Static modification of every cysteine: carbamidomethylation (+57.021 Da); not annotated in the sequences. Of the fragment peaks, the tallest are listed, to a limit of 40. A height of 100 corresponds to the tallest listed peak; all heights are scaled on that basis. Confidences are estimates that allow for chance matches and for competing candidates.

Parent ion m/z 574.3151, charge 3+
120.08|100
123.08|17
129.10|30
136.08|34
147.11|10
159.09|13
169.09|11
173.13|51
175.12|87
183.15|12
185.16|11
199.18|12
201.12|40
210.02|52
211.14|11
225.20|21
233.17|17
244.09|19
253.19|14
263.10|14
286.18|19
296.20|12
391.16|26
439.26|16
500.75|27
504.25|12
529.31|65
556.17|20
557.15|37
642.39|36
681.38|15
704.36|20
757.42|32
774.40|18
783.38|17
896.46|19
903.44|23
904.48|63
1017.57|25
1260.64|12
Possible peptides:
- LSIFDQLFDIPKER | secure, 99%
Share of listed intensity explained: 58%
Bond coverage: 8 of 13
Neutral mass: 1719.923 Da
Labelled peaks:
175.12 → y1
529.31 → y4
642.39 → y5
757.42 → y6
904.48 → y7
1017.57 → y8
1260.64 → y10
201.12 → b2
704.36 → b6
296.20 → b3-18
173.13 → a2
183.15 → int(IP-28)
211.14 → int(IP)
244.09 → int(DQ)
263.10 → int(FD)
391.16 → int(FDQ)
504.25 → int(IFDQ)
120.08 → immonium F

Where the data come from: Organism(s): Homo sapiens. Sample conditions: material: lung tissue; clinical group: lung adenocarcinoma tumor; method: nanoLC-MS/MS, Q Exactive Plus, data-dependent, label-free. Fragmentation used: HCD.